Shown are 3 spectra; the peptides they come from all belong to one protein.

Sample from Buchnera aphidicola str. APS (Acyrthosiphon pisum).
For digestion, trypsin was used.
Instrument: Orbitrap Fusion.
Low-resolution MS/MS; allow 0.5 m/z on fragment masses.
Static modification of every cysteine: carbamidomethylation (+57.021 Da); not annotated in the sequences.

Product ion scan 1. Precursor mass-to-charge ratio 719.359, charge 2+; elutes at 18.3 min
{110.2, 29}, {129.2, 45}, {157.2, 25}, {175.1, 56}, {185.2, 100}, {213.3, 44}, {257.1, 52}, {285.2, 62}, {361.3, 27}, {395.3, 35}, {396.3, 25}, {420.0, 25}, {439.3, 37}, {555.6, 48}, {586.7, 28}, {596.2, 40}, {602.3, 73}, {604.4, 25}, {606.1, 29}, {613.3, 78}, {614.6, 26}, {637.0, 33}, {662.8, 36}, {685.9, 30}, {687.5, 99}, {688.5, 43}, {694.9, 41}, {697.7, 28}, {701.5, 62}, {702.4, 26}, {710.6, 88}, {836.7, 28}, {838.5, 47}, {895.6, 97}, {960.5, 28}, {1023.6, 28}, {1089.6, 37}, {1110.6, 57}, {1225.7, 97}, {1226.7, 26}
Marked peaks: 175.1 y1 +R, 439.3 y3 +YT, 602.3 y4 +Y, 701.5 y5 +V, 838.5 y6 +H, 420.0 y6^2, 895.6 y7 +G, 1023.6 y8 +Q, 1110.6 y9 +S, 1225.7 y10 +D, 613.3 y10^2, 662.8 y11^2 +V, 213.3 b2 +LV, 157.2 y1-18, 604.4 y10-18^2, 185.2 a2, 710.6 precursor-18^2, 110.2 Imm-H, 702.4 y5 13C, 1226.7 y10 13C
Sequence: LVDSQGHVYYTR
Probability correct: 99%
Other candidates: none in contention

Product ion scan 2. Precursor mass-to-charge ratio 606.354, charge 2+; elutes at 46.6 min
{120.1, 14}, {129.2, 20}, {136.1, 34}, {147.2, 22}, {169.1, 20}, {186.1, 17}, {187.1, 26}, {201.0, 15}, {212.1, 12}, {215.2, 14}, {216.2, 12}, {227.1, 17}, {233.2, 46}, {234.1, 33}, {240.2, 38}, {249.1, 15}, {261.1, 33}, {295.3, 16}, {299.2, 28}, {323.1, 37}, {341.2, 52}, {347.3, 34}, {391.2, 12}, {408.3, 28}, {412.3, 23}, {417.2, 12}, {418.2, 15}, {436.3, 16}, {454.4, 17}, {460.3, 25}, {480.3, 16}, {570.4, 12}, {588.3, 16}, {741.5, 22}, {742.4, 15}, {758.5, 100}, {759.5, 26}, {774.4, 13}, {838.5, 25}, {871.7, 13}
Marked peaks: 147.2 y1 +K, 347.3 y3 +LS, 460.3 y4 +L, 758.5 y7 +GQI, 871.7 y8 +I, 240.2 b2 +[Gln->pyro-Glu]-QQ, 341.2 b3 +T, 454.4 b4 +I, 129.2 y1-18, 741.5 y7-17, 323.1 b3-18, 212.1 a2, 436.3 b4-18 or y8^2, 759.5 y7 13C
Sequence: [Gln->pyro-Glu]-QQTIGQILLSK
Probability correct: 99%
Other candidates: none in contention

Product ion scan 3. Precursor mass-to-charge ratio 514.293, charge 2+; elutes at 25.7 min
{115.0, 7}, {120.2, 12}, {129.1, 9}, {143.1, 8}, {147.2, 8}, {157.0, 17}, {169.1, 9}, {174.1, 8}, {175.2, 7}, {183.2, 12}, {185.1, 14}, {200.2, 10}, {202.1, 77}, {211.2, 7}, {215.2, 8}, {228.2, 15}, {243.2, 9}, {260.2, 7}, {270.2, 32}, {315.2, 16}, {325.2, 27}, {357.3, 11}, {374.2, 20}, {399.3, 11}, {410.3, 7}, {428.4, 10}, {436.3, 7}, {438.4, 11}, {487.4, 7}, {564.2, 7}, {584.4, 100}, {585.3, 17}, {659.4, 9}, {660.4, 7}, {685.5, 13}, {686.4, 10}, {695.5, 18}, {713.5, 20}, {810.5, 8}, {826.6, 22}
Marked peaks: 147.2 y1 +K, 260.2 y2 +L, 374.2 y3 +N, 487.4 y4 +I, 584.4 y5 +P, 713.5 y6 +E, 826.6 y7 +L, 202.1 b2 +SN, 315.2 b3 +L, 129.1 y1-18, 243.2 y2-17, 185.1 b2-17, 174.1 a2, 357.3 y3-17 or y6^2, 585.3 y5 13C
Sequence: SNLEPINLK
Probability correct: 99%
Other candidates: none in contention

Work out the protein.
Flagellar hook protein FlgE (flgE, P57422).

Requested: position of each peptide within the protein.
LVDSQGHVYYTR (87-98), SNLEPINLK (134-142), QQTIGQILLSK (310-320).

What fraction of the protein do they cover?
32 of 405 residues, which is 8%.